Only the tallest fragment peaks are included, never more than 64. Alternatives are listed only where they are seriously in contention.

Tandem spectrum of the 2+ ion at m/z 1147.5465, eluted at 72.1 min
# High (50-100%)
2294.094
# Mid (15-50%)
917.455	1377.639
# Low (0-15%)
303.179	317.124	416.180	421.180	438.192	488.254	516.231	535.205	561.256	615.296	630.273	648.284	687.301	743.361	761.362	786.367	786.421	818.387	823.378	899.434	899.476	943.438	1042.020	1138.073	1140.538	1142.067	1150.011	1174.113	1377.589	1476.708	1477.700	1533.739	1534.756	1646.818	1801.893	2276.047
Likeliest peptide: MNAMISLGVPYSAQDVENAQR - fairly high
Chemical formula: C96H156N28O33S2; Backbone bonds with an ion: 8 of 20; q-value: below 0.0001; Protein: cytochrome-c oxidase (SAMN05444388_105281, A0A1M5PA30); Neutral mass: 2293.078 Da; Residues whose order the peaks leave open: M1-A3, M4-I5, P10-E17, N18-A19, Q20-R21
Peaks accounted for:
p	2294.09
b9	917.46
y12	1377.64
b9-H2O	899.43
b5	561.26
b7	761.36
b8	818.39
b6	648.28
y4	488.25
b7-H2O	743.36
b6-H2O	630.27
y15	1646.82
y14	1533.74
y13 iso1	1477.70
y13	1476.71
y2	303.18
b3	317.12

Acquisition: In terms of species, the sample is from Flavobacterium johnsoniae. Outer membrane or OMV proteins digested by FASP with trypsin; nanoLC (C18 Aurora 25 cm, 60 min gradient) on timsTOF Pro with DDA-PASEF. Experimental condition: medium: CYE medium. The sample was digested using trypsin. Instrument for these spectra: timsTOF Pro.